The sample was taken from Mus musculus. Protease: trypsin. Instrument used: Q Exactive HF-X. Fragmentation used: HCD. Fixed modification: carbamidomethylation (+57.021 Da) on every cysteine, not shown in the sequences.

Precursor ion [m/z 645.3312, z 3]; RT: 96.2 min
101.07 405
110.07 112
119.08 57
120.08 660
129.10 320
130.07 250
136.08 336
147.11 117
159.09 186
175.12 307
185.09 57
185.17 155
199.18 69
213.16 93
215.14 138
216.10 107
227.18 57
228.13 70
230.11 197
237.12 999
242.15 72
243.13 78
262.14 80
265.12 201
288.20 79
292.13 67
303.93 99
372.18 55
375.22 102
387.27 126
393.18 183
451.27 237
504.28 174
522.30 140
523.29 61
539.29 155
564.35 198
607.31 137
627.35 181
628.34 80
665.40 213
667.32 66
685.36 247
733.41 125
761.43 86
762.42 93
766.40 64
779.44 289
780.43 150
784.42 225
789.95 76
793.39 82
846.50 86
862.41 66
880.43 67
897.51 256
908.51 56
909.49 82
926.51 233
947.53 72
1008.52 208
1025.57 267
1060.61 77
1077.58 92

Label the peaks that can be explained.
imm. Q (101.07) | imm. F (120.08) | imm. Y (136.08) | imm. W (159.09) | y1 (175.12) | y2 (288.20) | y3 (451.27) | y4 (564.35) | b5 (607.31) | y5 (665.40) | y6-H2O (761.43) | y6-NH3 (762.42) | y6 (779.44) | b6 (793.39) | b7-H2O (862.41) | b7 (880.43) | y7-NH3 (909.49) | y7 (926.51)

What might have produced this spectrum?
KLSYDWSQFNTLYLR (confidence 99%)
Probable second peptide in the scan: TYQLVYFLDK (2+), giving y1 (147.11) | y2 (262.14) | b2 (265.12) | y3 (375.22) | b3 (393.18) | y4 (522.30) | y5 (685.36) | y6 (784.42) | y7 (897.51) | y8 (1025.57)